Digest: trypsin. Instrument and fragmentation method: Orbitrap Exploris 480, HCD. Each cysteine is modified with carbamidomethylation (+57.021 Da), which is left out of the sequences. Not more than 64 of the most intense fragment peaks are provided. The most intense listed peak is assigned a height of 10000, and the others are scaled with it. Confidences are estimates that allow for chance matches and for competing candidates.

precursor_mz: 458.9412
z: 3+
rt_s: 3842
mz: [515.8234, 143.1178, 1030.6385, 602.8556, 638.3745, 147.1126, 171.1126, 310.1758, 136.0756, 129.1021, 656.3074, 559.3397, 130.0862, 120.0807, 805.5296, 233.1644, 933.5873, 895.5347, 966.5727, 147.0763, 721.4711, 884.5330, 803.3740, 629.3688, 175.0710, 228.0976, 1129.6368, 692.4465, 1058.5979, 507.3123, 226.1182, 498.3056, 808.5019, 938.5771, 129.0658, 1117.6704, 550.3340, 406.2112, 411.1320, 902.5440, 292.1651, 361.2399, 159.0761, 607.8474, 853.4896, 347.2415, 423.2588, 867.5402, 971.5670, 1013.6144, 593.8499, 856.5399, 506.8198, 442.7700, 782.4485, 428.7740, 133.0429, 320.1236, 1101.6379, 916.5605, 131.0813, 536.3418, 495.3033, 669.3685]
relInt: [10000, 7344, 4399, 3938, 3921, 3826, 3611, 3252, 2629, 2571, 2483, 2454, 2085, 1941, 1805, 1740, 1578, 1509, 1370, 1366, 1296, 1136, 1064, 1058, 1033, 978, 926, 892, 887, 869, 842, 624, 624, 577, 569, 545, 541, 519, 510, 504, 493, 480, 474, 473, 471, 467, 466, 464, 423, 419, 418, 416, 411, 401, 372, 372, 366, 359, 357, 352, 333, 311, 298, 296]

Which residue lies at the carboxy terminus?
It is lysine (K).

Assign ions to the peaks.
147.1126 is y1; 310.1758 is y2; 423.2588 is y3; 536.3418 is y4; 692.4465 is y5; 805.5296 is y6; 933.5873 is y7; 1030.6385 is y8; 515.8234 is y8^2; 1117.6704 is y9; 559.3397 is y9^2; 602.8556 is y10^2; 638.3745 is y11^2; 171.1126 is b2; 129.1021 is y1-H2O; 130.0862 is y1-NH3; 292.1651 is y2-H2O; 147.0763 is y2-NH3^2; 916.5605 is y7-NH3; 1013.6144 is y8-NH3; 507.3123 is y8-NH3^2; 550.3340 is y9-H2O^2; 593.8499 is y10-H2O^2; 629.3688 is y11-H2O^2; 143.1178 is a2; 131.0813 is int. AS-CO; 159.0761 is int. AS; 175.0710 is int. SS; 226.1182 is int. PQ; 495.3033 is int. PQLR; 721.4711 is int. PQLRLL; 136.0756 is Y immonium

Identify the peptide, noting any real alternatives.
VASSPQLRLLYK, 99%

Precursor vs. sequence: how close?
The calculated value is m/z 458.9416, and the resulting error is -1.0 ppm.

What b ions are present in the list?
b2.

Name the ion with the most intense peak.
At m/z 515.8234: y8^2, corresponding to the last 8 residues (PQLRLLYK), charge 2+.

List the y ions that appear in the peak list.
y1, y2, y3, y4, y5, y6, y7, y8, y9, y10 and y11.